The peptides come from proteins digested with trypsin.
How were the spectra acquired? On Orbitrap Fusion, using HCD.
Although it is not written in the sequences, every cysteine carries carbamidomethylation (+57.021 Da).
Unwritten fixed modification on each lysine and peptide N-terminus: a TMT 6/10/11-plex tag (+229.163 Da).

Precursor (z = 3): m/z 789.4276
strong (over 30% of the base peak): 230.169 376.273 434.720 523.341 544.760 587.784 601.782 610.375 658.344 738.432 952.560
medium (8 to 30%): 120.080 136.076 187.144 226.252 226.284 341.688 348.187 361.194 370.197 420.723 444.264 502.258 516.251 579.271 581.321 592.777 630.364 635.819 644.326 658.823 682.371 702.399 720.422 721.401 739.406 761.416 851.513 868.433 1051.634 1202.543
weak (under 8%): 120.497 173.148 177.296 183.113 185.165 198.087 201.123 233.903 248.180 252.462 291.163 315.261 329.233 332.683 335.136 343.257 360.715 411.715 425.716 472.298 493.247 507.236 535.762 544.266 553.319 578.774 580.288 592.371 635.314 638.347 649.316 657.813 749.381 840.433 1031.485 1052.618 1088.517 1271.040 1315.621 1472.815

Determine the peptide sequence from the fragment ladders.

For precursor m/z 789.4276 and charge 3+: neutral mass 2365.261 Da.

Reading from the C-terminal end, the y series starts at water plus a proton (19.018):
y1 376.273: +357.255 = K(+229.16)
y2 523.341: +147.068 = F
y3 610.375: +87.034 = S
y4 738.432: +128.057 = Q
y5 851.513: +113.081 = L/I
y6 952.560: +101.047 = T
y7 1051.634: +99.074 = V
From the final y ion to the whole peptide (MH+): 1314.63 = residues not identified by this step

b ladder (N-terminus first), start = proton (1.007):
b1 329.233: +328.226 = V with the terminal +229.16
b2 444.264: +115.031 = D
b3 581.321: +137.057 = H
b4 682.371: +101.050 = T
b(n) 868.433: +186.062 = a gap, perhaps W, or A + D, or E + G
b(n) 1031.485: +163.052 = Y
b(n) 1088.517: +57.032 = G

Joining the ladders at b 1088.517 and y 1051.634: 227.12 = a gap, perhaps A + R, or L/I + N, or Q + V

Putting the steps together: VDHT[186.062 Da]YG[227.12 Da]VTLQSFK. This is not a full sequence. Each L may be isoleucine.

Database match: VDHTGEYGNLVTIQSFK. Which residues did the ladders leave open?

- GE: calculated 186.064, observed 186.062
- NL: calculated 227.127, observed 227.12
Total: 2365.268 Da calculated, 2365.261 Da from the precursor.

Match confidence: very strong
Fragment assignments: 120.080: Imm-F | 136.076: Imm-Y | 183.113: int VT-H2O | 201.123: int VT | 230.169: tag ion | 291.163: b3++ | 329.233: b1+ | 332.683: b4-H2O++ | 335.136: int YGN | 341.688: b4++ | 360.715: y4-H2O++ | 361.194: b5-H2O++ | 370.197: b5++ | 376.273: y1+ | 425.716: b6-H2O++ | 434.720: b6++ | 444.264: b2+ | 516.251: b7++ | 523.341: y2+ | 535.762: b8-H2O++ | 544.760: b8++ | 581.321: b3+ | 592.777: b9-H2O++ | 601.782: b9++ | 610.375: y3+ | 649.316: b10-H2O++ | 682.371: b4+ | 720.422: y4-H2O+ | 721.401: y4-NH3+ | 738.432: y4+ | 749.381: b12-H2O++ | 840.433: a6+ | 851.513: y5+ | 868.433: b6+ | 952.560: y6+ | 1031.485: b7+ | 1051.634: y7+ | 1088.517: b8+